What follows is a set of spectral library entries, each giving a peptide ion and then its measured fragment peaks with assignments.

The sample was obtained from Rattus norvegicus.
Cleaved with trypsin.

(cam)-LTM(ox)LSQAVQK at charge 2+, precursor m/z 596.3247
101.0716(7) (Q immonium)
110.0719(4)
110.4216(3)
114.0666(4)
116.0710(3)
120.0812(3)
122.0716(5)
129.1026(9) (y1-H2O)
130.0866(6) (y1-NH3)
136.0757(4)
143.0819(3)
143.1182(100) (a1)
147.1129(8) (y1)
150.0551(2)
151.0394(4)
152.1074(3)
155.0816(3)
167.0558(7)
171.1132(3) (b1)
175.1191(4)
199.1445(16)
213.1233(4)
214.0531(4)
216.0981(3) (internal-SQ)
227.1394(7)
228.1342(3) (internal-VQ)
233.1320(2)
239.0952(7)
241.0921(3)
244.1665(7) (a2)
249.0903(4) (internal-TM(ox))
254.1502(5) (b2-H2O)
257.1611(8) (y2-H2O)
258.1451(9) (y2-NH3)
272.1602(4) (b2)
275.1720(8) (y2)
285.0104(9)
285.1208(3)
286.0100(5)
287.0068(7)
287.1355(6) (internal-SQA)
299.0615(4)
301.0591(4)
317.1026(19)
355.0706(7)
356.0706(7)
356.1648(3)
357.0676(12)
374.2403(3) (y3)
401.1858(3) (b3-H2O)
419.1967(4) (b3)
421.1542(6)
441.6781(3)
445.2777(5) (y4)
501.0542(5)
573.3390(3) (y5)
660.3687(9) (y6)
773.4515(7) (y7)
856.4870(6) (y8-CH4SO)
957.5348(4) (y9-CH4SO)
ID confidence: high

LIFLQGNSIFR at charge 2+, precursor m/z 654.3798
101.0716(22) (Q immonium)
110.0718(16)
110.3560(11)
114.0666(6)
120.0812(100) (F immonium)
129.1026(21)
136.0760(33)
159.0919(10)
164.0375(11)
175.1191(40) (y1)
199.1808(91) (a2)
211.0848(6)
227.1758(63) (b2)
233.1651(36) (internal-IF-CO)
261.1598(17) (internal-IF)
271.0512(11)
285.0755(12)
301.0710(71)
309.1313(34)
322.1876(11) (y2)
369.1888(10)
374.2433(13) (b3)
403.2079(12)
441.4146(13)
515.2939(15)
693.3676(46) (y6)
804.4017(14) (y7-NH3)
821.4268(45) (y7)
934.5114(22) (y8)
1081.5822(44) (y9)
ID confidence: very high

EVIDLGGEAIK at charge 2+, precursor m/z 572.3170
101.0714(4)
102.0554(6) (a1)
105.0663(4)
110.0717(6)
114.0665(5)
116.0709(9)
119.0494(5)
120.0810(6)
129.0662(3)
129.1024(9) (y1-H2O)
130.0651(2)
130.0865(5) (y1-NH3)
132.1022(2)
133.0431(3)
136.0758(100)
143.0817(3)
147.1128(9) (y1)
156.1020(3)
159.0916(4)
161.0919(4)
171.0766(4)
175.1191(6)
183.1129(14)
193.0973(6)
201.0872(3)
201.1234(39) (a2)
211.1077(4) (b2-H2O)
213.1233(9)
221.0920(4)
228.1346(3) (internal-LGG)
229.1184(21) (b2)
229.1546(5)
244.0926(5) (internal-GGE)
249.1597(17)
251.1026(11)
258.1082(3) (internal-GEA)
258.1448(4)
260.1969(3) (y2)
273.1342(4)
279.0972(3)
285.1308(5)
292.1287(3)
301.1294(4)
311.1469(10)
313.1621(3)
315.1296(10) (internal-GGEA)
331.2344(5) (y3)
385.2191(2)
386.2024(4)
392.6801(6)
428.2138(4)
464.1940(3)
502.2224(3)
517.2987(3) (y5)
543.2408(4)
559.7358(2)
566.2935(3)
574.3194(10) (y6)
581.2838(3)
687.4033(8) (y7)
784.3549(5)
802.4297(8) (y8)
866.4109(3)
915.5101(4) (y9)
ID confidence: very high

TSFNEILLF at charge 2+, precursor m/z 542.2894
102.0552(1) (E immonium)
103.0544(5)
116.0706(1)
120.0807(100) (F immonium)
129.1019(3)
130.0860(1)
131.0489(2)
143.0811(1)
147.1123(2)
149.0594(2)
161.0914(2) (a2)
166.0858(32) (y1)
171.0759(1) (b2-H2O)
176.0372(1)
181.0964(2)
189.0867(2) (b2)
199.1800(5) (internal-IL-CO)
204.0322(1)
207.1115(2) (internal-SF-CO)
215.1385(2) (internal-EI-CO)
216.0975(1) (internal-NE-CO)
217.0968(1) (internal-SF-H2O)
220.0598(4)
226.0815(2) (internal-NE-H2O)
227.1747(5) (internal-IL)
230.1487(2)
235.1072(1) (internal-SF)
243.1338(2) (internal-EI)
244.0921(9) (internal-NE)
245.1278(1)
248.1596(5)
262.1179(5) (internal-FN)
279.1695(7) (y2)
282.1440(2)
318.1440(3) (b3-H2O)
323.1056(1)
339.1656(2) (internal-NEI-H2O)
349.1494(2) (internal-SFN)
349.2068(2)
351.0996(7)
357.1757(4) (internal-NEI)
374.1343(1)
391.1598(5) (internal-FNE)
422.1365(2)
428.2490(3)
433.1713(1) (b4-NH3)
446.2597(9)
450.1971(3) (b4)
459.2216(2)
460.1819(1)
478.1921(3) (internal-SFNE)
504.2433(2) (internal-FNEI)
544.2040(2)
546.2560(1)
561.2283(3) (b5-H2O)
562.2121(2) (b5-NH3)
575.3182(1)
579.2393(7) (b5)
593.3273(3)
647.2994(2)
657.2894(1)
664.3696(2)
674.3109(2) (b6-H2O)
692.3226(2) (b6)
ID confidence: very high